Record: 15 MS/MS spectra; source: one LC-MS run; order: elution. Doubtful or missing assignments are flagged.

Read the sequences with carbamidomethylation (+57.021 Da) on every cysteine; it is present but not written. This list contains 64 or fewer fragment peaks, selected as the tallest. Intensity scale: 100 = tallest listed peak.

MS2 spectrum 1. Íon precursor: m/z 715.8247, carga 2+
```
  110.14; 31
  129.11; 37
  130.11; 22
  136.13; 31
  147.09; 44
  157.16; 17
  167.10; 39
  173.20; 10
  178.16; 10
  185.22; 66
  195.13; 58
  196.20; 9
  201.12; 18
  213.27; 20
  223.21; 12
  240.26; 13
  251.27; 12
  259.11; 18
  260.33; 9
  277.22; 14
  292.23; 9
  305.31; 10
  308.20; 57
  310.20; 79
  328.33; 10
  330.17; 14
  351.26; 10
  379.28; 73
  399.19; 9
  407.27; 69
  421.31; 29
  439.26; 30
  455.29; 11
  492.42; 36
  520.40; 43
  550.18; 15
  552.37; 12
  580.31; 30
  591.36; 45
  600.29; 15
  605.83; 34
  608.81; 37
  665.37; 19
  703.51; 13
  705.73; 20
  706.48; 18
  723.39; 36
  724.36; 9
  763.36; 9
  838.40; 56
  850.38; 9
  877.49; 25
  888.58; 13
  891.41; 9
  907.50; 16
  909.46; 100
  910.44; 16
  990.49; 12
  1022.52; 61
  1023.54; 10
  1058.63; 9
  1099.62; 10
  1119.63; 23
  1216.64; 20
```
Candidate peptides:
1) LSYNDIDGNEYK [90%]
Modified residues: none | Elemental formula: C62H91N15O24 | Intensity explained: 20% | Precursor neutral mass: 1429.635 Da
Peak assignments:
```
  110.14; 31 none
  129.11; 37 y1-H2O+
  130.11; 22 none
  136.13; 31 imm. Y
  147.09; 44 y1+
  157.16; 17 none
  167.10; 39 none
  173.20; 10 a2+
  178.16; 10 none
  185.22; 66 none
  195.13; 58 none
  196.20; 9 none
  201.12; 18 b2+
  213.27; 20 none
  223.21; 12 none
  240.26; 13 none
  251.27; 12 none
  259.11; 18 none
  260.33; 9 none
  277.22; 14 none
  292.23; 9 y2-H2O+
  305.31; 10 none
  308.20; 57 none
  310.20; 79 y2+
  328.33; 10 none
  330.17; 14 none
  351.26; 10 none
  379.28; 73 none
  399.19; 9 none
  407.27; 69 none
  421.31; 29 y3-H2O+
  439.26; 30 y3+
  455.29; 11 none
  492.42; 36 none
  520.40; 43 none
  550.18; 15 none
  552.37; 12 none
  580.31; 30 none
  591.36; 45 none
  600.29; 15 none
  605.83; 34 none
  608.81; 37 none
  665.37; 19 none
  703.51; 13 none
  705.73; 20 none
  706.48; 18 none
  723.39; 36 none
  724.36; 9 none
  763.36; 9 none
  838.40; 56 y7+
  850.38; 9 none
  877.49; 25 none
  888.58; 13 none
  891.41; 9 none
  907.50; 16 none
  909.46; 100 none
  910.44; 16 none
  990.49; 12 none
  1022.52; 61 none
  1023.54; 10 none
  1058.63; 9 none
  1099.62; 10 none
  1119.63; 23 none
  1216.64; 20 none
```

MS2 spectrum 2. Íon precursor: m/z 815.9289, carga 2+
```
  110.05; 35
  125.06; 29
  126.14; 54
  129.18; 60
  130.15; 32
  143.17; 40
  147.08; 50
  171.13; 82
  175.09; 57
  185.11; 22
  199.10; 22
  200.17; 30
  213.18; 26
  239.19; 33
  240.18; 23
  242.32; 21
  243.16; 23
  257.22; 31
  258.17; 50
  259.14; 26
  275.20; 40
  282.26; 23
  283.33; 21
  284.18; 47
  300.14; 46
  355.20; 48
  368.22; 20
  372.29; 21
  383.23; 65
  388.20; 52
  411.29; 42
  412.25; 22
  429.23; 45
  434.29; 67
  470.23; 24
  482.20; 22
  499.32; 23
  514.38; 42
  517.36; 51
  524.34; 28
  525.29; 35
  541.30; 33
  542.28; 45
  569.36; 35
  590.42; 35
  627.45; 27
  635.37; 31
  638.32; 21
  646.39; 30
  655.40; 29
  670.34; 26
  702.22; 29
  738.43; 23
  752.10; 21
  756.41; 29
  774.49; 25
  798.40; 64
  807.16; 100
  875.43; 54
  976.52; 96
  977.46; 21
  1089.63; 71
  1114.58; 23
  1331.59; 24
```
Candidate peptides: no confident match
Precursor neutral mass: 1629.843 Da

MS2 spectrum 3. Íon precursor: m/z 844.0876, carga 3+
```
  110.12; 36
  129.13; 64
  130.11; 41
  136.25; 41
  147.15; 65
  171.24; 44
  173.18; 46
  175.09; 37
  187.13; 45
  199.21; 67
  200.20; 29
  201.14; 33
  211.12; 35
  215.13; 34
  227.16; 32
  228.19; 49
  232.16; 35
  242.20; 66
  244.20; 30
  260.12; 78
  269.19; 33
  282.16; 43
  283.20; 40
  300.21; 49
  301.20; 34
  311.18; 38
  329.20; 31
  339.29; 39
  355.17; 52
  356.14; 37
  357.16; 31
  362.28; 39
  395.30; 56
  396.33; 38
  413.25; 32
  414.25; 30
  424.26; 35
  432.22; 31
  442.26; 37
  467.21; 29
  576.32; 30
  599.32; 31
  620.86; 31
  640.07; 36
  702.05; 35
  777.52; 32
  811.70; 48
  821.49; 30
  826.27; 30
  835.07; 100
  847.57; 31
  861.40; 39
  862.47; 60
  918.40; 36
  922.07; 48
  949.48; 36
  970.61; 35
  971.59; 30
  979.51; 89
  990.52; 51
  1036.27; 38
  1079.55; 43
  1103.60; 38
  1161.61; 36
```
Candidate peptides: unidentified
Precursor neutral mass: 2529.241 Da

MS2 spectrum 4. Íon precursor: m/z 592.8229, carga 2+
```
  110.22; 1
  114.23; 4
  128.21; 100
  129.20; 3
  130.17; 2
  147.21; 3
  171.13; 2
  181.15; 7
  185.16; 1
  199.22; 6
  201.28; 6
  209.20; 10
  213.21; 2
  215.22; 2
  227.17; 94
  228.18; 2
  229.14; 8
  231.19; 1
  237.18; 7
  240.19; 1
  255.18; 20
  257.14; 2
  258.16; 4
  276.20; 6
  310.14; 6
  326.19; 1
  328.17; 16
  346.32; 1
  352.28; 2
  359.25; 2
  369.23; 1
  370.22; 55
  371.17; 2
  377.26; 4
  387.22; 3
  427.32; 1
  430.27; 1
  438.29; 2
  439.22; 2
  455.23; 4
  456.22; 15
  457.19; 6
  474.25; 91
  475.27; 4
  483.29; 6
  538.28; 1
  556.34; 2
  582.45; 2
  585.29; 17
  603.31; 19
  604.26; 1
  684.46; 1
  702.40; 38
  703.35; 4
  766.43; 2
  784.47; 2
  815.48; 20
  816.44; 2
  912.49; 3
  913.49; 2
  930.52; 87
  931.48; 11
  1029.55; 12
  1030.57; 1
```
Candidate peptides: no confident match
Precursor neutral mass: 1183.631 Da

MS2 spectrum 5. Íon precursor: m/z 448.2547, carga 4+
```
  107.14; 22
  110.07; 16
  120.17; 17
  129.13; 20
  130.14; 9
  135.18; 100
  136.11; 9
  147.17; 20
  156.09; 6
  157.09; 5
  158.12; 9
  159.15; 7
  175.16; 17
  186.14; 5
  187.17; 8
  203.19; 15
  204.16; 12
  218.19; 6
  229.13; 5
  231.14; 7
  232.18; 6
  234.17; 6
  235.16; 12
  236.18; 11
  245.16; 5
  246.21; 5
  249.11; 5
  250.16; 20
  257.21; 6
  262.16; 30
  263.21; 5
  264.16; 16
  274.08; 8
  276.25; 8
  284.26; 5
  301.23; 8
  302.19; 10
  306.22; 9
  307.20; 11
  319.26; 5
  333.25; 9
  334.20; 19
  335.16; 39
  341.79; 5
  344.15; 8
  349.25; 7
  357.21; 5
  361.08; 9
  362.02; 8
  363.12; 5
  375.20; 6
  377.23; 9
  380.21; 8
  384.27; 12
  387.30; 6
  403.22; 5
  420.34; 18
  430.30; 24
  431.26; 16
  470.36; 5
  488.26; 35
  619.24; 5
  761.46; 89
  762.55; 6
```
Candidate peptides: unidentified
Precursor neutral mass: 1788.990 Da

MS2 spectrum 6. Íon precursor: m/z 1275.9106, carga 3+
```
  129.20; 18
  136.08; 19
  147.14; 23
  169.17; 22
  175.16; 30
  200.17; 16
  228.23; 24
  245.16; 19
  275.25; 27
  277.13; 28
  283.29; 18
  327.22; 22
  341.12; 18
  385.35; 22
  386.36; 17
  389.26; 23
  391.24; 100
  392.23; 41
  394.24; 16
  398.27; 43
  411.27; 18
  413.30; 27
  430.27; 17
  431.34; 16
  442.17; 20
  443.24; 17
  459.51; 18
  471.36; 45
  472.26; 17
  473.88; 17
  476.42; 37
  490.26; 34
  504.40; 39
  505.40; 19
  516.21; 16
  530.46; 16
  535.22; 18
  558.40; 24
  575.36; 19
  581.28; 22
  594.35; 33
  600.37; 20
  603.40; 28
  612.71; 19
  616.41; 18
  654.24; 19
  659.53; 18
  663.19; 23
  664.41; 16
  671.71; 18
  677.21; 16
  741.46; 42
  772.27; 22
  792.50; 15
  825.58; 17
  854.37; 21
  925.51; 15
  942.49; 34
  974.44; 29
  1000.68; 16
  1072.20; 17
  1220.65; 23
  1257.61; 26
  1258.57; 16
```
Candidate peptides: unidentified
Precursor neutral mass: 3824.710 Da

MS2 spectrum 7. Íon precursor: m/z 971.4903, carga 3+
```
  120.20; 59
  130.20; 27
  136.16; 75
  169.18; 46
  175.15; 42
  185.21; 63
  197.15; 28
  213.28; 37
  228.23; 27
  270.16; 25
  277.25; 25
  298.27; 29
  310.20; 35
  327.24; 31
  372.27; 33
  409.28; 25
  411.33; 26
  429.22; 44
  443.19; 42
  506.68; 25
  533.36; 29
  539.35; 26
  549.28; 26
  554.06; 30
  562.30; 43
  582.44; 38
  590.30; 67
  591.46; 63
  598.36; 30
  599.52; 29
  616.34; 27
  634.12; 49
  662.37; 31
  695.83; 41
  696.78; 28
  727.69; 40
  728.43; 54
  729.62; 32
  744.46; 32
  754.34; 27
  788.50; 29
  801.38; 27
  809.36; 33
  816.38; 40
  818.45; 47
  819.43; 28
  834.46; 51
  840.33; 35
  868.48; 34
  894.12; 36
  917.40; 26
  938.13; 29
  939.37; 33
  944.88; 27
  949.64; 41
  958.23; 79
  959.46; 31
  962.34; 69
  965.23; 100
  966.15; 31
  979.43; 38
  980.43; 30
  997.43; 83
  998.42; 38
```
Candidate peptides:
1) MLQLCATMLNVTCVASLKMNEMLIK [45%]
Precursor neutral mass: 2911.449 Da
Peak assignments:
```
  120.20; 59 none
  130.20; 27 none
  136.16; 75 none
  169.18; 46 none
  175.15; 42 none
  185.21; 63 none
  197.15; 28 none
  213.28; 37 none
  228.23; 27 none
  270.16; 25 none
  277.25; 25 none
  298.27; 29 none
  310.20; 35 none
  327.24; 31 none
  372.27; 33 none
  409.28; 25 none
  411.33; 26 none
  429.22; 44 none
  443.19; 42 none
  506.68; 25 none
  533.36; 29 none
  539.35; 26 none
  549.28; 26 none
  554.06; 30 none
  562.30; 43 none
  582.44; 38 none
  590.30; 67 none
  591.46; 63 none
  598.36; 30 none
  599.52; 29 none
  616.34; 27 y5-NH3+
  634.12; 49 none
  662.37; 31 none
  695.83; 41 none
  696.78; 28 none
  727.69; 40 none
  728.43; 54 none
  729.62; 32 none
  744.46; 32 none
  754.34; 27 none
  788.50; 29 none
  801.38; 27 b7-NH3+
  809.36; 33 none
  816.38; 40 none
  818.45; 47 b7+ or b14++
  819.43; 28 none
  834.46; 51 none
  840.33; 35 none
  868.48; 34 none
  894.12; 36 none
  917.40; 26 none
  938.13; 29 none
  939.37; 33 none
  944.88; 27 b17-H2O++
  949.64; 41 none
  958.23; 79 none
  959.46; 31 none
  962.34; 69 none
  965.23; 100 none
  966.15; 31 none
  979.43; 38 none
  980.43; 30 none
  997.43; 83 none
  998.42; 38 none
```

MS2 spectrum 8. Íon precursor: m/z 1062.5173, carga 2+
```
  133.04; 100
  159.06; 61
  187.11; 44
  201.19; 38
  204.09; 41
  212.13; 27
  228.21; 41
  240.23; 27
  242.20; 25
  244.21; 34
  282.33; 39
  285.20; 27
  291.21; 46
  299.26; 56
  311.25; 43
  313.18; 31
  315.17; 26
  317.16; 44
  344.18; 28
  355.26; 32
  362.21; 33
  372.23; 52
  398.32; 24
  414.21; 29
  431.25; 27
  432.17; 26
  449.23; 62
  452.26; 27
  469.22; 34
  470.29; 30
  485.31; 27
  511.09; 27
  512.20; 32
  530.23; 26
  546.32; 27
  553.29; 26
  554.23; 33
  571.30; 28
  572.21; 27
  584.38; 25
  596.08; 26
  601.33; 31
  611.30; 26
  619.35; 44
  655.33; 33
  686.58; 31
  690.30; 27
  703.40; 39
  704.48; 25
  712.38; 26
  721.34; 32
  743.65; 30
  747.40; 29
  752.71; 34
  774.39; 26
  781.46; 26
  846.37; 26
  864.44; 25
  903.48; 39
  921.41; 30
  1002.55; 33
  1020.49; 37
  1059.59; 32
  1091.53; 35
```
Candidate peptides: no confident match
Precursor neutral mass: 2123.020 Da

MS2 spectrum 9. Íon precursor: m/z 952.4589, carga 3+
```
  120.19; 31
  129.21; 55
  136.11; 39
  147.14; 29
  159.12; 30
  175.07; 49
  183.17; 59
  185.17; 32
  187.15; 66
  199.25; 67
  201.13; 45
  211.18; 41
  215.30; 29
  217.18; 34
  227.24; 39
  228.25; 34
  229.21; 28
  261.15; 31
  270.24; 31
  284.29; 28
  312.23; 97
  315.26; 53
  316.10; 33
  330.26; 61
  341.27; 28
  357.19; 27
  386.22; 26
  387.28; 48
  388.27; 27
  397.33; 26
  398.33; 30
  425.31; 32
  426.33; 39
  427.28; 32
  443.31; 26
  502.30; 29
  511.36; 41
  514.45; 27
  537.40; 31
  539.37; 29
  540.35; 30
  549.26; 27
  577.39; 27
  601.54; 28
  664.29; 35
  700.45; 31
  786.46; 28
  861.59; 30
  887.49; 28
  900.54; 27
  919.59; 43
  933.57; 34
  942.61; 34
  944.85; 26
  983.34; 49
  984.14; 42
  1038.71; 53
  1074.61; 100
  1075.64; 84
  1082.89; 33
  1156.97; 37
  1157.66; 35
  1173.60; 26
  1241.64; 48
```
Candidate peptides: no peptide assigned
Precursor neutral mass: 2854.355 Da

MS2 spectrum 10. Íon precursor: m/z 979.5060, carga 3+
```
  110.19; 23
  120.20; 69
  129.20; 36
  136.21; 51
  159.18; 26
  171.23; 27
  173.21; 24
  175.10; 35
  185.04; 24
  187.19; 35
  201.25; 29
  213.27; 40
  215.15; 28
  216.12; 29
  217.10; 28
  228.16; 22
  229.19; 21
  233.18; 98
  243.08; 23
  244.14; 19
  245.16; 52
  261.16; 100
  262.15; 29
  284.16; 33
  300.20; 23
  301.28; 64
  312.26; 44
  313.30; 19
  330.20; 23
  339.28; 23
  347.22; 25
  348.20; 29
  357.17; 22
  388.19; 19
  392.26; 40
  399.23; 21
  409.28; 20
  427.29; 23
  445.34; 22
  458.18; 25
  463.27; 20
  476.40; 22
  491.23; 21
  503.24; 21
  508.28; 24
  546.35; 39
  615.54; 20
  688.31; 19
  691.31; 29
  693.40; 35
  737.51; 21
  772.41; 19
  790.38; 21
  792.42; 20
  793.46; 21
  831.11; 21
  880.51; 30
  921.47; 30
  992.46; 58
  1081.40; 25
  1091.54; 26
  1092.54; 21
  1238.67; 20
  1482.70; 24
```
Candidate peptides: not identified
Precursor neutral mass: 2935.496 Da

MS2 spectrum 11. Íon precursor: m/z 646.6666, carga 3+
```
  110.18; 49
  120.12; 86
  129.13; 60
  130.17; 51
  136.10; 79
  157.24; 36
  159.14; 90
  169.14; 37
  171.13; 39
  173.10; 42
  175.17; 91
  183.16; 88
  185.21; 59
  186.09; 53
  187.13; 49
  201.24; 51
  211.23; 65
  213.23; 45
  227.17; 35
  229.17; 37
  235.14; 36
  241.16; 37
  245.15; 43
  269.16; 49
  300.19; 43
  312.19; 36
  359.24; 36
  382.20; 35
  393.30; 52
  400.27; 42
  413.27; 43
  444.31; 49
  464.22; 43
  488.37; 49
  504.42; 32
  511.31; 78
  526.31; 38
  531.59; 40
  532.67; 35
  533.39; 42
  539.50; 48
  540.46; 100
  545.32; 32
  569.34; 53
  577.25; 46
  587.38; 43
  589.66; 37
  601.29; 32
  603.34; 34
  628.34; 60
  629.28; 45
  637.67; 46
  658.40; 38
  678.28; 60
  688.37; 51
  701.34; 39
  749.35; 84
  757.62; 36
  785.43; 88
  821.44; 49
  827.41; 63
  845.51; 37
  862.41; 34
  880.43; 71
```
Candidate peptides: unknown
Precursor neutral mass: 1936.978 Da

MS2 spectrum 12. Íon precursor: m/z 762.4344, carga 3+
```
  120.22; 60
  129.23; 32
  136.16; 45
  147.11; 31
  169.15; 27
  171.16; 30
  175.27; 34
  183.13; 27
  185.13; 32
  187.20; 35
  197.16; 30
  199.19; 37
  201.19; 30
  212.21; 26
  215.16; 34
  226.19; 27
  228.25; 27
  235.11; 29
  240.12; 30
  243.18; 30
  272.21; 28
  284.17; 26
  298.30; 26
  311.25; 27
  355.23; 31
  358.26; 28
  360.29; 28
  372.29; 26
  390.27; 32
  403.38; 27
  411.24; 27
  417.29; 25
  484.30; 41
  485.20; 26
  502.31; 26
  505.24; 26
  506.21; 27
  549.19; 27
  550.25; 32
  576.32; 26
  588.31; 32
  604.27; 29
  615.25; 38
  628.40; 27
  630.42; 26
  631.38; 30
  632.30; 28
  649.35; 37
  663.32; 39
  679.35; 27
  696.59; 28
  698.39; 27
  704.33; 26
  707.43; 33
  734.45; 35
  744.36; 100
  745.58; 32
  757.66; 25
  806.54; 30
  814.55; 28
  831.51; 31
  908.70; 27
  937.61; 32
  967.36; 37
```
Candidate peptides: unassigned
Precursor neutral mass: 2284.281 Da

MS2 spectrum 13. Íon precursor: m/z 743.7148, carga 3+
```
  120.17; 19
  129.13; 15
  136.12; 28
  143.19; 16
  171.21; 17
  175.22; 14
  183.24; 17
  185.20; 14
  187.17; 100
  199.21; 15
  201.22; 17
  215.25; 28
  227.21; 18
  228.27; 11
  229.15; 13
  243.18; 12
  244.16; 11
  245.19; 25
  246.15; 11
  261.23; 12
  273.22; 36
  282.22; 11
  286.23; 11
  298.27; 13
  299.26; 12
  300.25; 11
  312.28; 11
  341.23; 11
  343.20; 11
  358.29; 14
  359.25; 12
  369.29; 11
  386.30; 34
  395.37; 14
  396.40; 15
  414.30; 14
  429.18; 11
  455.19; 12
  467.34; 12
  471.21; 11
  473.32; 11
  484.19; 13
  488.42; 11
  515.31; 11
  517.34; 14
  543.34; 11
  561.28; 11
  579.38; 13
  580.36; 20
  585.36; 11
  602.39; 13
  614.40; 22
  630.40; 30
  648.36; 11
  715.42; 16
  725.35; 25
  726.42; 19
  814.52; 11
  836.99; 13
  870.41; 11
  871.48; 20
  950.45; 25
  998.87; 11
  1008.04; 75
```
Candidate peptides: not identified
Precursor neutral mass: 2228.123 Da

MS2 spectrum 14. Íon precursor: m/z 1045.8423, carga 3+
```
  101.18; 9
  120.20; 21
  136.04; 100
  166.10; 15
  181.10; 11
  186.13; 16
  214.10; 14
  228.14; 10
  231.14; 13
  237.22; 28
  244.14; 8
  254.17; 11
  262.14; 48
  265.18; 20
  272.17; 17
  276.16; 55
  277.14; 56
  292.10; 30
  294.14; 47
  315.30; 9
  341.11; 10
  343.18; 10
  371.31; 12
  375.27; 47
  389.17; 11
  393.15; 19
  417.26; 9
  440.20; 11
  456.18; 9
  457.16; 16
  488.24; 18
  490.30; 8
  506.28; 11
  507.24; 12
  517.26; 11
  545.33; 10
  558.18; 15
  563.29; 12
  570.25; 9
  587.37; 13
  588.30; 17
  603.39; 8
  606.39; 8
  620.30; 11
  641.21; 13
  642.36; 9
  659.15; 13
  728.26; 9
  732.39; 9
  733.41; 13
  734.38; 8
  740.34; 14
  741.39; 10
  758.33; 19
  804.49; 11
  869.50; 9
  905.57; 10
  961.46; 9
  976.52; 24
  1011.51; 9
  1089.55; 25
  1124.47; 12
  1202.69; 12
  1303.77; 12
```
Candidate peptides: unassigned
Precursor neutral mass: 3134.505 Da

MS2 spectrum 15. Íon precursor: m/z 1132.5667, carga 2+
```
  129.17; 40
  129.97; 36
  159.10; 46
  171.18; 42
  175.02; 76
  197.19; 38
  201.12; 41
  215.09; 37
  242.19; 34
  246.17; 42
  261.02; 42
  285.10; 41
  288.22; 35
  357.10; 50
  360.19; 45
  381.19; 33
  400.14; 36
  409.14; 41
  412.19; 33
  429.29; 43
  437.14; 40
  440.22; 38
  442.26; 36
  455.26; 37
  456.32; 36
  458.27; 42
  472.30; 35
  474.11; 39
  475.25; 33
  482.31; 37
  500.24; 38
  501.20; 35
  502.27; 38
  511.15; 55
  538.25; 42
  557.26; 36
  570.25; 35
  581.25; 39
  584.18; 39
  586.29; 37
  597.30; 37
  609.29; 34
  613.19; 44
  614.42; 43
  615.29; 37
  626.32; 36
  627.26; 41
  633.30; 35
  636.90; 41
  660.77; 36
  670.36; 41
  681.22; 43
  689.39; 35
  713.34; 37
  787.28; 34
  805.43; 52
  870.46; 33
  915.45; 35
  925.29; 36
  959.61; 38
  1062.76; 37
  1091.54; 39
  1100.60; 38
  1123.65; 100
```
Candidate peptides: none found
Precursor neutral mass: 2263.119 Da

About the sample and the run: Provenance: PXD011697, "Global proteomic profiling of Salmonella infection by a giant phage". The study asks whether mass spectrometry can characterise the proteome of the giant Salmonella phage SPN3US during liquid infection of Salmonella Typhimurium. Cultures were infected with phage or mock-infected with buffer and sampled at several time points after infection. Whole-cell proteins were separated by SDS-PAGE and each lane was cut into slices for LC-MS/MS. The enzyme used for digestion was trypsin. The instrument in this experiment was Orbitrap Fusion Lumos. Fragment masses are of low resolution, good to about 0.5 m/z.